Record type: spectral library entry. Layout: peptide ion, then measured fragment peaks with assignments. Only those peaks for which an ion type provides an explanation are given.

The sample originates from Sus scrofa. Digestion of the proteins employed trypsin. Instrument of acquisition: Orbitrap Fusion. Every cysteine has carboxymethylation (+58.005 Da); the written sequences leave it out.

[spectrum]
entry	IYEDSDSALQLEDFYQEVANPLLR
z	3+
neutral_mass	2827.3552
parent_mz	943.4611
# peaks
mz[175.12]=229 y1,
mz[242.15]=94 int LQ,
mz[249.16]=197 a2,
mz[258.11]=112 int QE,
mz[277.16]=168 b2,
mz[288.21]=108 y2,
mz[292.13]=146 int YQ,
mz[358.17]=109 int LED,
mz[481.32]=64 y4-NH3,
mz[498.35]=765 y4,
mz[511.30]=101 y9-H2O++,
mz[612.39]=655 y5,
mz[683.43]=1000 y6,
mz[782.50]=633 y7,
mz[863.35]=117 b8-H2O,
mz[881.37]=244 b8,
mz[893.53]=72 y8-H2O,
mz[911.54]=713 y8,
mz[976.44]=94 b9-H2O,
mz[994.45]=180 b9,
mz[1022.57]=236 y9-NH3,
mz[1039.61]=606 y9,
mz[1122.51]=218 b10,
mz[1202.67]=383 y10,
mz[1235.59]=122 b11,
mz[1464.76]=135 y12,
mz[1479.68]=65 b13,
mz[1480.67]=75 b13 13C,
mz[1593.81]=102 y13,
mz[1706.89]=96 y14
Confidence: 99%

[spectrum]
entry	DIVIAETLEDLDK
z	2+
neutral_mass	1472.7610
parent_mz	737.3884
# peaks
mz[129.10]=51 y1-H2O,
mz[147.11]=61 y1,
mz[185.16]=176 int IV-CO,
mz[201.12]=708 a2,
mz[213.16]=109 int IV,
mz[229.12]=548 b2,
mz[328.19]=534 b3,
mz[441.27]=208 b4,
mz[490.25]=136 y4,
mz[619.29]=124 y5,
mz[833.43]=229 y7,
mz[962.46]=347 y8,
mz[1033.51]=1000 y9,
mz[1146.59]=553 y10,
mz[1245.65]=331 y11
Confidence: 99%

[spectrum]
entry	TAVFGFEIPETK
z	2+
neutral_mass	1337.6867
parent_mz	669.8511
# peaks
mz[120.08]=120 imm(F),
mz[129.10]=40 y1-H2O,
mz[130.09]=25 y1-NH3,
mz[145.10]=307 a2,
mz[147.11]=34 y1,
mz[173.09]=542 b2,
mz[219.15]=147 int VF-CO,
mz[247.14]=68 int VF,
mz[248.16]=127 y2,
mz[272.16]=370 b3,
mz[277.12]=36 int FE,
mz[328.15]=54 int PET,
mz[334.14]=50 int GFE,
mz[447.23]=35 int GFEI,
mz[456.25]=40 y4-H2O,
mz[474.26]=1000 y4,
mz[534.28]=60 y9++,
mz[587.34]=170 y5,
mz[716.38]=143 y6,
mz[863.45]=180 y7,
mz[920.47]=690 y8,
mz[1067.54]=606 y9,
mz[1166.61]=131 y10
Confidence: 99%